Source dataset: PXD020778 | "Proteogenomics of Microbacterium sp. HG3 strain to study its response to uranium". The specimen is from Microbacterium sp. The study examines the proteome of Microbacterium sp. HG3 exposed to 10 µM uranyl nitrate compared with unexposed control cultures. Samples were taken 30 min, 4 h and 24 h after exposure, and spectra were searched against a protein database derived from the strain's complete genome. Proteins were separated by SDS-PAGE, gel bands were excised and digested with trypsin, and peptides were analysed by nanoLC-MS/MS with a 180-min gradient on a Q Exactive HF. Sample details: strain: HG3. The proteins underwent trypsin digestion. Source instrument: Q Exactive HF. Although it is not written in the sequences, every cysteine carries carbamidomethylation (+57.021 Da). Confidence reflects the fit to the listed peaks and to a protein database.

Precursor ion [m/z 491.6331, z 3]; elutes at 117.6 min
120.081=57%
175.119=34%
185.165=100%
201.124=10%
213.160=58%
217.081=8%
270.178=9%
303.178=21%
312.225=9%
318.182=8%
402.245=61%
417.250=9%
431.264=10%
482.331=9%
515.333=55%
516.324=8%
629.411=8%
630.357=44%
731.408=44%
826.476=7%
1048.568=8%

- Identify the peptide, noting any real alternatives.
  LVVLGFLTDIVQR (0.99)

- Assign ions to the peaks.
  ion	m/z
a_2	185.165
y_3	402.245
b_2	213.160
imm. F	120.081
y_4	515.333
y_6	731.408
y_5	630.357
y_1	175.119
y_2	303.178
internal LGFL	431.264
internal VLGF	417.250
b_3	312.225
b_5	482.331
internal LGF	318.182
internal TD	217.081
y_9	1048.568
b_6	629.411
y_7-H2O	826.476